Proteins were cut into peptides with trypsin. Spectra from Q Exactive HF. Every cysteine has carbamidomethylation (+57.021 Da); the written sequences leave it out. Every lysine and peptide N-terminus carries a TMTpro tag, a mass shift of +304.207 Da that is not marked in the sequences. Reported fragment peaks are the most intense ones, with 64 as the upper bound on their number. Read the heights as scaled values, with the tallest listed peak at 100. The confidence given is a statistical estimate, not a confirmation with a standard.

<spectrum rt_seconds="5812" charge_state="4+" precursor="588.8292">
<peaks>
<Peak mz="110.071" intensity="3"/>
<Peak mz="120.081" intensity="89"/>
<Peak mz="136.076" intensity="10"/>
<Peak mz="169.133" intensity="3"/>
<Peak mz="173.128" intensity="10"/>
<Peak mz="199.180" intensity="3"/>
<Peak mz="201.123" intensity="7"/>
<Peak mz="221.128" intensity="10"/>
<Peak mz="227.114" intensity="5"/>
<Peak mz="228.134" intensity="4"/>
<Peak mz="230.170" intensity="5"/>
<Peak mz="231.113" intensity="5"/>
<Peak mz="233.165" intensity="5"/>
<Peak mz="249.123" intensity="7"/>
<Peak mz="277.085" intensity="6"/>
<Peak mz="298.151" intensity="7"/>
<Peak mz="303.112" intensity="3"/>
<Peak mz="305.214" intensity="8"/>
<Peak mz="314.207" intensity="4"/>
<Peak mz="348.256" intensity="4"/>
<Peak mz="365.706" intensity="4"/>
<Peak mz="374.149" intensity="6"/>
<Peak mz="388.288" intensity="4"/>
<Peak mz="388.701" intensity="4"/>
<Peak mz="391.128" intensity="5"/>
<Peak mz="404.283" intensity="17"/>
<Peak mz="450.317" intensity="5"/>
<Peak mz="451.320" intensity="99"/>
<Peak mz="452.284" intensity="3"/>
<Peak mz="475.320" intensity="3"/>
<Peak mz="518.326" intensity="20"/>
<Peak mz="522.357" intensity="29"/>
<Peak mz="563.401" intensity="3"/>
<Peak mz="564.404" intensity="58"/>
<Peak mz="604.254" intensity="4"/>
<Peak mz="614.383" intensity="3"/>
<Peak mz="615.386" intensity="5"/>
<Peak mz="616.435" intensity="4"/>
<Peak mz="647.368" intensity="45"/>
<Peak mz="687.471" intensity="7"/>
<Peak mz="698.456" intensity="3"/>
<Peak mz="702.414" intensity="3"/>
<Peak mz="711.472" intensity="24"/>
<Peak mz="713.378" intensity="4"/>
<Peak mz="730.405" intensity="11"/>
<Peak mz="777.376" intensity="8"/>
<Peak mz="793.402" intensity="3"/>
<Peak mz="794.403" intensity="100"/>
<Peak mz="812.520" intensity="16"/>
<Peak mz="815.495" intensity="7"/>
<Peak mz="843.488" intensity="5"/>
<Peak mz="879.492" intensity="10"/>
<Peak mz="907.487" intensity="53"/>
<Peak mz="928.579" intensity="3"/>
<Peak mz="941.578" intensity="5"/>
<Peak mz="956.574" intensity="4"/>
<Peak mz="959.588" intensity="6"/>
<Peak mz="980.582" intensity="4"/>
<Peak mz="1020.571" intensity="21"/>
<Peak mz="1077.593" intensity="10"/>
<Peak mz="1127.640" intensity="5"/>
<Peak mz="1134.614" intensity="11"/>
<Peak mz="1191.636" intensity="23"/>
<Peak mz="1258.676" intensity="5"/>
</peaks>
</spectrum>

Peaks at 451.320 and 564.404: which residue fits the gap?
It works out to 113.084, which fits leucine or isoleucine (L/I) (residue mass 113.084).

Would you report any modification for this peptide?
Yes - oxidation on M4.

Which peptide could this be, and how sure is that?
VNEM(ox)IIGGGMAFTFLK
Probability correct: 0.99
Other possibilities: -

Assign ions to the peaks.
m/z 451.320: y1+
m/z 564.404: y2+
m/z 711.472: y3+
m/z 812.520: y4+
m/z 959.588: y5+
m/z 404.283: b1+
m/z 518.326: b2+
m/z 647.368: b3+
m/z 794.403: b4+
m/z 907.487: b5+
m/z 1020.571: b6+
m/z 1077.593: b7+
m/z 1134.614: b8+
m/z 1191.636: b9+
m/z 941.578: y5-H2O+
m/z 1258.676: y9-NH3+
m/z 730.405: b4-CH4SO+
m/z 777.376: b4-NH3+
m/z 843.488: b5-CH4SO+
m/z 956.574: b6-CH4SO+
m/z 1127.640: b9-CH4SO+
m/z 879.492: a5+
m/z 221.128: internal FT-CO
m/z 228.134: internal IGG
m/z 231.113: internal FT-H2O
m/z 249.123: internal FT
m/z 277.085: internal EM(ox)
m/z 303.112: internal GGGM
m/z 391.128: internal NEM(ox)
m/z 120.081: imm F
m/z 305.214: whole tag

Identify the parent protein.
Phosphoglycerate kinase 1 (Pgk1, P16617), residues 231 to 246.

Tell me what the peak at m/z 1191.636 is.
The m/z 1191.636 peak is b9+, meaning the first 9 residues (VNEMIIGGG), charge 1+.

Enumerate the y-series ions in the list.
y1, y2, y3, y4 and y5.

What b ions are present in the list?
b1, b2, b3, b4, b5, b6, b7, b8 and b9.